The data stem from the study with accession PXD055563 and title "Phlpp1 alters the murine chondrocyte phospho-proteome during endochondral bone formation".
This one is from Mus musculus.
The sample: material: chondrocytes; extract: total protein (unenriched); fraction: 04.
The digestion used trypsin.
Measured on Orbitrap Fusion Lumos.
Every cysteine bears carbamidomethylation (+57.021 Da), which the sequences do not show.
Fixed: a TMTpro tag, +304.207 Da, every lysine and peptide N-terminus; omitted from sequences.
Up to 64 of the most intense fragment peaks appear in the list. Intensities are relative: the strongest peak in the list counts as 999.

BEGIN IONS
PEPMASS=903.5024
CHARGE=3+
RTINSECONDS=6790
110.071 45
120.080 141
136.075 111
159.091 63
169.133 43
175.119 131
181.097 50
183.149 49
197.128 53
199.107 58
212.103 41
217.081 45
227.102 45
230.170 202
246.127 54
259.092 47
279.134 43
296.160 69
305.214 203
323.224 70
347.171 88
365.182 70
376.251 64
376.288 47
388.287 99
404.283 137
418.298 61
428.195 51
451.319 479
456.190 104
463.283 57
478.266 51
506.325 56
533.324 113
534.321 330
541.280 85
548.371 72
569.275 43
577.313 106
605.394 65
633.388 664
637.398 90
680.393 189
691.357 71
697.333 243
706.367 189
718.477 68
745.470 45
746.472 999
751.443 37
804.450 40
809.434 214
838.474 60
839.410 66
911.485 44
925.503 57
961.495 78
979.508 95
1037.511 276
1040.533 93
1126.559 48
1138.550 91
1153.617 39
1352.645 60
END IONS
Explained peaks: 451.319 y1 +K, 637.398 y2 +W, 751.443 y3 +N, 838.474 y4 +S, 925.503 y5 +S, 1040.533 y6 +D, 1153.617 y7 +L, 577.313 y7^2, 376.251 b1 +A, 463.283 b2 +S, 534.321 b3 +A, 633.388 b4 +V, 746.472 b5 +L, 506.325 a3, 605.394 a4, 718.477 a5, 181.097 PT-H2O internal, 199.107 PT internal, 296.160 PPT internal, 456.190 PPTC internal, 569.275 PPTCI internal, 697.333 PPTCIQ internal, 159.091 imm. W, 305.214 intact tag
Candidate sequences: {"ASAVLPPTCIQLLDSSNWK": "99%"}
Modifications: only the fixed ones
Calculated mass: 2707.4864 Da
Matched intensity: 54%
Bond coverage: 12 of 18
Stretches of unproven order: P6-L12